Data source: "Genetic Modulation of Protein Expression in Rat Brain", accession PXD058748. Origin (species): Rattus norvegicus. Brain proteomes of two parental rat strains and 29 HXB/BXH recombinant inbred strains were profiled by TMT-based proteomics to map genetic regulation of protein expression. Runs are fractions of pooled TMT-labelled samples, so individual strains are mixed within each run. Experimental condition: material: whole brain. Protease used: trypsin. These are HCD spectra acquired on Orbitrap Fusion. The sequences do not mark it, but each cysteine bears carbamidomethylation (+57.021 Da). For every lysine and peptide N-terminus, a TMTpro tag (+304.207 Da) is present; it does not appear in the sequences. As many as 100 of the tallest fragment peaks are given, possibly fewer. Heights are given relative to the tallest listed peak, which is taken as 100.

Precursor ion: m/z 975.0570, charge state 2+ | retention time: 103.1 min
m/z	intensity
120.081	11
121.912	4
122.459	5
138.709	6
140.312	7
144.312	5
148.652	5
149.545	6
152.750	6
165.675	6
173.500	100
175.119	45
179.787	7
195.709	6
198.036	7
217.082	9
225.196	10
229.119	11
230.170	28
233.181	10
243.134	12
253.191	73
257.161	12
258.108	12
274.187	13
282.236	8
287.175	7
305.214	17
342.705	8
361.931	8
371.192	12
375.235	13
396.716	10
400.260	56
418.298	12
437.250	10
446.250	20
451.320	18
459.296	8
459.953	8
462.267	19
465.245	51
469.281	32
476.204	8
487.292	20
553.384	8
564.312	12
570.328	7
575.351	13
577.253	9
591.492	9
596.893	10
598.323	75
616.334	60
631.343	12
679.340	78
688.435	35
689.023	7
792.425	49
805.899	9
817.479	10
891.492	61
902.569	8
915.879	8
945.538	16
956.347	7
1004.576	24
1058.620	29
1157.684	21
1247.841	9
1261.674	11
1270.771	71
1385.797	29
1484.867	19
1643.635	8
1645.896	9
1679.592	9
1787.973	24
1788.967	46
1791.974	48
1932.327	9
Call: CVDLVIQELISTVR
Assignment confidence: 99%
Next best: -
PTMs: only the fixed ones
Precursor error: +0.3 ppm
Explained intensity: 41%
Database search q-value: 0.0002
Residues whose order the peaks leave open: none
Peak identities: 679.34: b3, 1270.77: y11, 891.49: b5, 465.25: b1, 792.43: b4, 175.12: y1, 688.44: y6, 1058.62: y9, 1385.80: y12, 1004.58: b6, 1157.68: y10, 1484.87: y13, 462.27: y4, 305.21: whole tag, 945.54: y8, 375.24: y3, 274.19: y2, 575.35: y5, 371.19: internal IQE, 257.16: y2-NH3, 564.31: b2, 1261.67: b8, 817.48: y7, 437.25: a1